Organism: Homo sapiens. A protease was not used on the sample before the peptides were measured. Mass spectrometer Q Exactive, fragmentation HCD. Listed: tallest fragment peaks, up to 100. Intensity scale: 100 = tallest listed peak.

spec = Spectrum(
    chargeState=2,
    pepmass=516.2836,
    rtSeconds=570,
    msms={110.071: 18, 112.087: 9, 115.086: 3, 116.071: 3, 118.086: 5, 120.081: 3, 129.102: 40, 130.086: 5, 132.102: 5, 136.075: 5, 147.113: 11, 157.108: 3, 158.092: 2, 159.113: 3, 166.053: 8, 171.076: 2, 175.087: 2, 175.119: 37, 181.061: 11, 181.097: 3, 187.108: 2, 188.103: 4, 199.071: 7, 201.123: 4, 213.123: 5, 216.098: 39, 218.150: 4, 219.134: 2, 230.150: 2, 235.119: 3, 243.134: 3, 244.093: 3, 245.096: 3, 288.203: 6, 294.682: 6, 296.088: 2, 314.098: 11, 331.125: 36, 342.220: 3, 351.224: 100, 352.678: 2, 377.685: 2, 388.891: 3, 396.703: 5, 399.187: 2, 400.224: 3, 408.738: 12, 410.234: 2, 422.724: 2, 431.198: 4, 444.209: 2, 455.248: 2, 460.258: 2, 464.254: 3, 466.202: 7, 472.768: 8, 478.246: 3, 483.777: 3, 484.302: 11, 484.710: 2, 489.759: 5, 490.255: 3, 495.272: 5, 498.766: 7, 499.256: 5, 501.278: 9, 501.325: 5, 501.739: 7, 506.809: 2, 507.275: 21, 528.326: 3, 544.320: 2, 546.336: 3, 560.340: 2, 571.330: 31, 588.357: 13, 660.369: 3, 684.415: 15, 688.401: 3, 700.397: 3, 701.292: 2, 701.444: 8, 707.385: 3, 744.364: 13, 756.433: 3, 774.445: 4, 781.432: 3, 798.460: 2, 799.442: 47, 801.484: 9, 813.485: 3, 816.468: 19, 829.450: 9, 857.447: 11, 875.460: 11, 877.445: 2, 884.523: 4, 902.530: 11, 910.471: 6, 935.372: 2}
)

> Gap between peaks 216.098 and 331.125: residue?
Gap: 115.027 | Match: aspartate (D) | Residue mass: 115.027

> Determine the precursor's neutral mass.
The neutral mass is 1030.553 Da, from (m/z − 1.00728) × 2.

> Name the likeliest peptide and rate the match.
SQDLSGRLR (near certain, 99%)

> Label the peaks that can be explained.
175.12: y1; 288.20: y2; 501.33: y4; 588.36: y5; 294.68: y5(2+); 701.44: y6; 351.22: y6(2+); 816.47: y7; 408.74: y7(2+); 472.77: y8(2+); 216.10: b2; 331.13: b3; 444.21: b4; 744.36: b7; 857.45: b8; 157.11: y1-H2O; 158.09: y1-NH3; 484.30: y4-NH3; 571.33: y5-NH3; 684.42: y6-NH3; 342.22: y6-H2O(2+); 798.46: y7-H2O; 799.44: y7-NH3; 400.22: y7-NH3(2+); 464.25: y8-NH3(2+); 199.07: b2-NH3; 314.10: b3-NH3; 188.10: a2; 829.45: a8; 507.28: prec-H2O(2+); 201.12: LS internal; 244.09: QD internal; 112.09: imm. R-NH3